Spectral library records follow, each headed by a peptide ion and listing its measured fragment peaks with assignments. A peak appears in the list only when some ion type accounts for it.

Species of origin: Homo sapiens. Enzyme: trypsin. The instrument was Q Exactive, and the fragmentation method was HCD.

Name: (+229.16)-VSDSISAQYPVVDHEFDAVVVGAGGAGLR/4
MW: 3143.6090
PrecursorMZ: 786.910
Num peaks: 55
136.076 17 imm. Y
158.093 7 y1-NH3+
159.077 9 internal-SA
169.134 7 internal-PV-CO
171.150 10 internal-VV-CO
175.119 33 y1+
197.129 7 internal-PV
199.144 5 internal-VV
200.103 9 internal-AQ
230.171 12 tag ion
243.109 5 internal-GAGG
253.094 8 internal-DH
267.109 6 internal-HE
269.124 4 internal-SAQ-H2O
271.177 6 y2-NH3+
287.135 9 internal-SAQ
301.244 4 a1+
328.199 10 y3-NH3+
329.239 8 b1+
345.225 5 y3+
352.162 4 internal-VDH
382.137 6 internal-DHE
399.236 4 y4-NH3+
411.224 8 internal-PVVD
473.284 12 y5+
529.205 8 internal-DHEF
530.306 39 y6+
531.300 36 b3+
548.284 6 internal-PVVDH
600.320 6 b4-H2O+
601.343 24 y7+
618.331 33 b4+
641.337 6 y8-NH3+
658.365 100 y8+
677.328 8 internal-PVVDHE
703.422 6 a5+
731.416 25 b5+
757.433 44 y9+
800.437 16 b6-H2O+
818.448 18 b6+
856.503 17 y10+
871.473 4 b7-H2O+
889.485 13 b7+
928.968 10 b15++
929.468 13 b15++ isotope
989.549 5 a8+
1017.544 33 b8+
1051.508 5 b17-NH3++
1060.015 31 b17++
1095.534 21 b18++
1145.064 6 b19++
1145.568 9 b19++ isotope
1180.609 25 b9+
1475.801 6 b12+
1590.830 6 b13+
How sure: near certain, 99%

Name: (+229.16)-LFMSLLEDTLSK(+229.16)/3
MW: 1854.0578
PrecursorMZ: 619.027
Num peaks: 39
120.081 2 imm. F
187.144 6 internal-TL-CO
197.129 1 internal-TL-H2O
199.071 5 internal-DT-H2O
199.181 2 internal-LL-CO
215.139 3 internal-TL
217.081 4 internal-DT
227.066 6 internal-ED-H2O
227.175 1 internal-LL
230.170 27 tag ion
243.134 8 internal-LE
245.077 2 internal-ED
315.260 7 a1+
343.254 19 b1+
358.163 4 internal-LED
376.276 31 y1+
445.298 2 y2-H2O+
463.308 100 y2+
490.323 23 b2+
558.383 2 y3-H2O+
576.392 25 y3+
593.370 2 a3+
621.364 20 b3+
659.429 1 y4-H2O+
677.440 10 y4+
680.400 6 a4+
690.385 28 b4-H2O+
708.395 64 b4+
774.457 5 y5-H2O+
792.465 12 y5+
793.483 15 a5+
803.469 17 b5-H2O+
821.480 51 b5+
903.503 2 y6-H2O+
921.504 4 y6+
934.561 13 b6+
1063.608 2 b7+
1178.637 5 b8+
1261.672 2 b9-H2O+
How sure: near certain, 99%

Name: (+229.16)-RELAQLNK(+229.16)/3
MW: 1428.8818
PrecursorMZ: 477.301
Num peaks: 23
193.639 3 b1++
230.170 100 tag ion
258.160 9 b2++
341.707 4 b4-NH3++
376.275 81 y1+
414.250 34 b5++
470.793 8 b6++
471.628 4 precursor-NH3+++
473.292 8 y2-NH3+
490.319 45 y2+
498.286 25 b2-NH3+
527.815 8 b7++
585.395 3 y3-H2O+
586.376 8 y3-NH3+
603.403 27 y3+
611.370 22 b3-NH3+
671.443 3 a4+
682.410 23 b4-NH3+
699.434 8 b4+
799.499 3 a5+
802.497 3 y5+
810.467 9 b5-NH3+
827.493 8 b5+
How sure: near certain, 99%